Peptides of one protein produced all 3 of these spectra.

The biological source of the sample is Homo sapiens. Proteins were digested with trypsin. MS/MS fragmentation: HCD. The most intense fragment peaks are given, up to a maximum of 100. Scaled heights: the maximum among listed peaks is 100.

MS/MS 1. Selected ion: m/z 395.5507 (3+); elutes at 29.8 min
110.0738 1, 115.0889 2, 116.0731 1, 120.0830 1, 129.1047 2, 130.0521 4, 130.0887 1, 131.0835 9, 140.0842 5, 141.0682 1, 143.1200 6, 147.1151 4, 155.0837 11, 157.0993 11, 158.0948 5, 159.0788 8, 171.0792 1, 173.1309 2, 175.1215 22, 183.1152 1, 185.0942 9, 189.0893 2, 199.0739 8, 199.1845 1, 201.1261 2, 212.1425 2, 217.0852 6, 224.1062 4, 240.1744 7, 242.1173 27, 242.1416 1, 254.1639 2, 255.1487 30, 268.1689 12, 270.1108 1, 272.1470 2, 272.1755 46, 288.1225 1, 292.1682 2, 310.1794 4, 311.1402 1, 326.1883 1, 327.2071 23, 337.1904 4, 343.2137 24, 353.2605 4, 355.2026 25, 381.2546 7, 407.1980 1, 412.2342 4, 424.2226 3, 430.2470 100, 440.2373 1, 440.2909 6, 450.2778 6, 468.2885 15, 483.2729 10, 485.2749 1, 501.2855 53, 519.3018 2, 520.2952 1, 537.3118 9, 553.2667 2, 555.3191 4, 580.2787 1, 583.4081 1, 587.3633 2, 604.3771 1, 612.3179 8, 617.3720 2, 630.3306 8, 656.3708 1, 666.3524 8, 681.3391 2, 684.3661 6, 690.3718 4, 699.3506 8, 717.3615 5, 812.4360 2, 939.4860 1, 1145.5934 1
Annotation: 131.0835 [internal-AS-CO], 141.0682 [internal-AS-H2O], 155.0837 [internal-PG], 157.0993 [a2], 158.0948 [y1-NH3], 159.0788 [internal-AS], 173.1309 [internal-IS-CO], 175.1215 [y1], 183.1152 [internal-IS-H2O], 185.0942 [b2], 189.0893 [internal-SQ[Deamidated]-CO], 199.0739 [internal-SQ[Deamidated]-H2O], 201.1261 [internal-IS], 217.0852 [internal-SQ[Deamidated]], 224.1062 [b3-H2O], 242.1173 [b3], 242.1416 [y5-H2O++], 254.1639 [y2-H2O], 255.1487 [y2-NH3], 268.1689 [internal-PGI], 270.1108 [internal-SQ[Deamidated]A-H2O], 272.1755 [y2], 288.1225 [internal-SQ[Deamidated]A], 326.1883 [y3-NH3], 327.2071 [a4], 337.1904 [b4-H2O], 343.2137 [y3], 355.2026 [b4], 381.2546 [internal-PGII], 412.2342 [y4-H2O], 430.2470 [y4], 440.2909 [a5], 450.2778 [b5-H2O], 468.2885 [b5], 483.2729 [y5-H2O], 501.2855 [y5], 537.3118 [b6-H2O], 555.3191 [b6], 612.3179 [y6-H2O], 630.3306 [y6], 656.3708 [a7], 666.3524 [b7-H2O], 684.3661 [b7], 699.3506 [y7-H2O], 717.3615 [y7], 812.4360 [y8-H2O]
Ranked matches:
  SPGIISQ[Deamidated]ASAPR: high

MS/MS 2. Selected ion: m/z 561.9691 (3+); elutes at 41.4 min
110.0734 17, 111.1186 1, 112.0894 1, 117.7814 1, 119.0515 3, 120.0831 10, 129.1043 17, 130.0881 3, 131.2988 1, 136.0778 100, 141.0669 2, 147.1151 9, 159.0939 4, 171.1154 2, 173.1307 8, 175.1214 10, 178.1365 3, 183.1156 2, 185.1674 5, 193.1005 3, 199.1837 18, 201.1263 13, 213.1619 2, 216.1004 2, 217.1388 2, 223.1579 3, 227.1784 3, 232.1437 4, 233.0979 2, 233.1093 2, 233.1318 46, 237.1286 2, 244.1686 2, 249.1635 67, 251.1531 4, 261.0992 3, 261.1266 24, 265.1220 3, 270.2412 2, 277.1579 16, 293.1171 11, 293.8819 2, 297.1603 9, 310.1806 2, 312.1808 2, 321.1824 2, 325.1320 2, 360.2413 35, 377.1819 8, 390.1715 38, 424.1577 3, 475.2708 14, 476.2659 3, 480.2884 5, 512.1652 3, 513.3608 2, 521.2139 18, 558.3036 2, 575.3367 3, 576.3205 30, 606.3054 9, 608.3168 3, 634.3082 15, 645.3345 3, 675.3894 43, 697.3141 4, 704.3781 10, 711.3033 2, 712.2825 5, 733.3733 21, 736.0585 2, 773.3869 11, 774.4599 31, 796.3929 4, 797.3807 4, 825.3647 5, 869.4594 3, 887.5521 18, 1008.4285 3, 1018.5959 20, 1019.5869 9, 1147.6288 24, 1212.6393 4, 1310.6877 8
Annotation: 112.0894 [Imm-R-NH3], 136.0778 [Imm-Y], 173.1307 [internal-VT-CO], 175.1214 [y1], 183.1156 [internal-VT-H2O], 185.1674 [internal-LV-CO], 201.1263 [internal-VT], 213.1619 [internal-LV], 232.1437 [y2], 233.1318 [internal-YP-CO], 249.1635 [a2], 261.1266 [internal-YP], 265.1220 [internal-YE-CO], 277.1579 [b2], 293.1171 [internal-YE], 360.2413 [y3], 390.1715 [internal-PYE], 424.1577 [internal-YEM], 475.2708 [y4], 521.2139 [internal-PYEM], 558.3036 [y5-H2O], 576.3205 [y5], 675.3894 [y6], 704.3781 [y12++], 733.3733 [internal-PYEMLV], 774.4599 [y7], 887.5521 [y8], 1018.5959 [y9], 1147.6288 [y10], 1310.6877 [y11]
Ranked matches:
  IYPYEMLVVTN[Deamidated]KGR: high

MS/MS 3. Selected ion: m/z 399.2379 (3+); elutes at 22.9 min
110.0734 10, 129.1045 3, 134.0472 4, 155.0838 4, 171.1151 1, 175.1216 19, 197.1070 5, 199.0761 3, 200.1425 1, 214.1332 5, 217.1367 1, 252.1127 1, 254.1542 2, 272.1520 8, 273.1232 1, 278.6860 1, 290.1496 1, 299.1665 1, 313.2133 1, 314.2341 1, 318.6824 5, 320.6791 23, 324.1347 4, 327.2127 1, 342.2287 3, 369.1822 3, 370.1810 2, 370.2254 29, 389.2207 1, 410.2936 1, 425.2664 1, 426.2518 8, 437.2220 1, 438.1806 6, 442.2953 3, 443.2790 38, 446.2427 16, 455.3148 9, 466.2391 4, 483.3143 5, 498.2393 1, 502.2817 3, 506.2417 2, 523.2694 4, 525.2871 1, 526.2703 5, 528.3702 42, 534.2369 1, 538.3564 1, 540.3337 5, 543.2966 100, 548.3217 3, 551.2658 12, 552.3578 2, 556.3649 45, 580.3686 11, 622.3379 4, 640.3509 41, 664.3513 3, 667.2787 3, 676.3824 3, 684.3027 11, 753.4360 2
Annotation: 155.0838 [internal-PG], 175.1216 [y1], 197.1070 [b2-NH3], 214.1332 [b2], 254.1542 [internal-PGV], 272.1520 [y5++], 273.1232 [y2-NH3], 278.6860 [b5++], 290.1496 [y2], 320.6791 [y6++], 327.2127 [b6++], 369.1822 [internal-PGVD], 389.2207 [y3], 425.2664 [b4-H2O], 426.2518 [b4-NH3], 443.2790 [b4], 446.2427 [y4], 466.2391 [internal-PPGVD], 525.2871 [y5-H2O], 526.2703 [y5-NH3], 528.3702 [a5], 538.3564 [b5-H2O], 543.2966 [y5], 556.3649 [b5], 622.3379 [y6-H2O], 640.3509 [y6], 753.4360 [y7]
Ranked matches:
  GRTKLPPGVDR: high

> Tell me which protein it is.
Dematin (DMTN, Q08495).

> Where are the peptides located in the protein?
SPGIISQASAPR (105-116), IYPYEMLVVTNKGR (342-355), GRTKLPPGVDR (354-364).

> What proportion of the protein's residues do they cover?
35 of 405 residues (9%).